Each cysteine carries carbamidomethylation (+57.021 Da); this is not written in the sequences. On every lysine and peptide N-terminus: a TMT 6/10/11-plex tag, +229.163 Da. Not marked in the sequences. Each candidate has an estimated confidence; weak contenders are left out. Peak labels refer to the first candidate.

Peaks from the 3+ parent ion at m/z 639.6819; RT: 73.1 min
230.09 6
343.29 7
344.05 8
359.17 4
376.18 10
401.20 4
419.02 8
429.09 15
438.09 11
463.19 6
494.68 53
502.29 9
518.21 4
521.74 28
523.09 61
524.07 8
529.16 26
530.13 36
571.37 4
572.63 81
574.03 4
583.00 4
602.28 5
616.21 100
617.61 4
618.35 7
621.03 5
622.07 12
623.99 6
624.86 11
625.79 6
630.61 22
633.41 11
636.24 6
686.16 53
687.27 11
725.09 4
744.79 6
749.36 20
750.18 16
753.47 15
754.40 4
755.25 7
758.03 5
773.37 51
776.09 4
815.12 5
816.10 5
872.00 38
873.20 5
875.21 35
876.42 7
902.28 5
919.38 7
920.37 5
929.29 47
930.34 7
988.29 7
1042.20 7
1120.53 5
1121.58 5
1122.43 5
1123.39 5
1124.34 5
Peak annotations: 419.02 -> y3 +MIR, 518.21 -> y4 +V, 686.16 -> y6 +PA, 773.37 -> y7 +S, 929.29 -> y9 +GV, 521.74 -> y10(2+) +I, 571.37 -> y11(2+) +V, 574.03 -> b3 +TDQ, 776.09 -> b5 +DS, 875.21 -> b6 +V, 438.09 -> b6(2+), 988.29 -> b7 +I, 494.68 -> b7(2+), 523.09 -> b8(2+) +G, 572.63 -> b9(2+) +V, 616.21 -> b10(2+) +S, 872.00 -> b15(2+), 755.25 -> y7-H2O, 633.41 -> precursor-H2O(3+), 687.27 -> y6 13C, 930.34 -> y9 13C
Sequences that fit:
1. TDQDSVIGVSPAVMIR	secure
Modified residues: only the fixed ones
Chemical formula: C79[13C]4H142N21[15N]O27S
Mass error: -0.1 ppm
Share of listed intensity explained: 63%
Neutral mass: 1916.024 Da
Residues whose order the peaks leave open: T1-Q3, D4-S5, P11-A12, M14-I15

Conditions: Sample: Mus musculus. The sample was digested using trypsin. These are CID spectra. Expect fragment mass errors of up to 0.5 m/z.